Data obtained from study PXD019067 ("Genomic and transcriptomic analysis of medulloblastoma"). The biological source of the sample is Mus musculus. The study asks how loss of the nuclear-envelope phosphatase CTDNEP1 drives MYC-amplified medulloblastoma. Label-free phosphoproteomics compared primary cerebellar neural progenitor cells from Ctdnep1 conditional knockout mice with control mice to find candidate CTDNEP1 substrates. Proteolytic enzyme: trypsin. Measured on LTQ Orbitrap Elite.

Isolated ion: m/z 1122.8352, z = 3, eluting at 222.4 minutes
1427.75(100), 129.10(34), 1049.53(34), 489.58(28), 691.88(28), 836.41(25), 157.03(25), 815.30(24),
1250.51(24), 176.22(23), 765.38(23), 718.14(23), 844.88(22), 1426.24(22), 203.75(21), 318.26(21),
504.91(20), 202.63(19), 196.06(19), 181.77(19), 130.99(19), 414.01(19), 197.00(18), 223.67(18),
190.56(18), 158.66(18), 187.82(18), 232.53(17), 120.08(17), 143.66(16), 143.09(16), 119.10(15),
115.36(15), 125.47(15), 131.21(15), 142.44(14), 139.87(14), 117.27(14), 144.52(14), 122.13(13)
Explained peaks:
765.38 → y7
836.41 → y8 +A
1049.53 → y10 +NV
1427.75 → y14
120.08 → imm F
Leading candidate: DFKLS[Phospho]DAS[Phospho]PAEDEQFVPAPLNVAETSSSVR, probability 0.60
Observed mass: 3365.484 Da